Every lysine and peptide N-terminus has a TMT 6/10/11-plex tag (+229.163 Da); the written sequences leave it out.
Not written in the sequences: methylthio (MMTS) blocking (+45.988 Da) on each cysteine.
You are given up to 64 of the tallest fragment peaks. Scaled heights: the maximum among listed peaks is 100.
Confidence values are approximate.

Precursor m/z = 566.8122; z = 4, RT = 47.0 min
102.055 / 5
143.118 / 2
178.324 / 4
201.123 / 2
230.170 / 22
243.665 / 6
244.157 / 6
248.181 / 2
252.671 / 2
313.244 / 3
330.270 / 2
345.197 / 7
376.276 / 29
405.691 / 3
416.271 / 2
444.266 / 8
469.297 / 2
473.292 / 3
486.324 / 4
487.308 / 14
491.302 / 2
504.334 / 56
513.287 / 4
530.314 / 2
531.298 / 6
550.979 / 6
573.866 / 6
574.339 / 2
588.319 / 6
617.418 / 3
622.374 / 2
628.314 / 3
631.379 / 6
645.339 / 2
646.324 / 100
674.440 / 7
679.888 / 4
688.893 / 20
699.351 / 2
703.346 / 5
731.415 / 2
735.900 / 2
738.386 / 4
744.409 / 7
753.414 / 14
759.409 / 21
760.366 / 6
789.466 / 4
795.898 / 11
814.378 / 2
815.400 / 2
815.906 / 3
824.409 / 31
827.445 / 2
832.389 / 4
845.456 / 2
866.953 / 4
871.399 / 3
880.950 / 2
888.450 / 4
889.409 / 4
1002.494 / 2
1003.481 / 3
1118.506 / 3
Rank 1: DVSDIEDDKDGIQK
Estimated probability: 99%
Mods: only the fixed ones
Molecular formula: C88[13C]12H165N20[15N]3O35
Precursor error: +2.0 ppm
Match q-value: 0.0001
Taxon: Mus musculus
Observed mass: 2263.220 Da
Peaks accounted for:
646.324: b4
504.334: y2
824.409: b11++
376.276: y1
230.170: intact tag
759.409: b5
688.893: y8++
487.308: y2-NH3
753.414: y9++
795.898: b10++
444.266: b2
744.409: y9-H2O++
345.197: b1
674.440: y4
573.866: y6++
631.379: y7++
244.157: y2-NH3++
588.319: internal-DDK
531.298: b3
102.055: immonium E
703.346: internal-DDKD
486.324: y2-H2O
888.450: b6
738.386: b9++
679.888: y8-H2O++
789.466: y5
513.287: b3-H2O
617.418: y3
473.292: internal-DK
815.906: b11-H2O++ isotope
628.314: b4-H2O
1003.481: b7
1118.506: b8
530.314: internal-KDG
815.400: b11-H2O++
252.671: y2++
880.950: b12++
416.271: a2
645.339: internal-DKDG
731.415: a5
622.374: y7-H2O++

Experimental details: The sample originates from Mus musculus. Recorded for this sample: strain: C57BL/6J; material: quadriceps muscle; extract: TiO2 phosphopeptide enrichment (acetyl-lysine flow-through); sex: male; mixed groups: young, aged, aged + Corylin, pooled reference. enzyme=trypsin. Mass spectrometer used: Orbitrap Fusion Lumos.